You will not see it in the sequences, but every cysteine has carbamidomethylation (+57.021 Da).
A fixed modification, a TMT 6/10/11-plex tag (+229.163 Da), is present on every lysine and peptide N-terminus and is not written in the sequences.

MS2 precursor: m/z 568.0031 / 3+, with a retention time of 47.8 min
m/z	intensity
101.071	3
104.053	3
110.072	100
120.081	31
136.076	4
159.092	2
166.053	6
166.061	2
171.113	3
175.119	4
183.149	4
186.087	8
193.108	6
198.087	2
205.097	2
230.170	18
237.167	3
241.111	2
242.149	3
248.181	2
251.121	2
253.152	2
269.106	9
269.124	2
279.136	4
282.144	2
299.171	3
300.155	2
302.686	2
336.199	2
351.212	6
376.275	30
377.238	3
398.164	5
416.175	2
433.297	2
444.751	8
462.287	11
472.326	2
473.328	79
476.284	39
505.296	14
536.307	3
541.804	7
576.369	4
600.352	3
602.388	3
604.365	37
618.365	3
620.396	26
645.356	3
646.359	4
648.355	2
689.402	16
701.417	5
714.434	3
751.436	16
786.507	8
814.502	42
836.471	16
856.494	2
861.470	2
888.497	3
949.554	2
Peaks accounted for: [(376.275, "y1"), (473.328, "y2"), (237.167, "y2++"), (620.396, "y3"), (751.436, "y4"), (888.497, "y5"), (444.751, "y5++"), (377.238, "b1"), (505.296, "b2"), (604.365, "b3"), (701.417, "b4"), (814.502, "b5"), (476.284, "b6++"), (541.804, "b7++"), (602.388, "y3-H2O"), (576.369, "a3"), (786.507, "a5"), (241.111, "internal-HM-CO"), (269.106, "internal-HM"), (416.175, "internal-HMF"), (101.071, "imm Q"), (104.053, "imm M"), (110.072, "imm H"), (120.081, "imm F"), (230.170, "intact tag")]
Candidates:
1. FQVPIHMFPK (99%)
Elemental formula: C77[13C]8H130N16[15N]2O16S
Share of listed intensity explained: 76%
Cleavages seen: 9 of 9
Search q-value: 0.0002
Order taken from the database: none

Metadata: Organism(s): Oceanidesulfovibrio marinus. Sample details: run type: fraction series; strain: CS1; material: cells. Proteins were cut into peptides with trypsin. Instrument: Q Exactive Plus, HCD.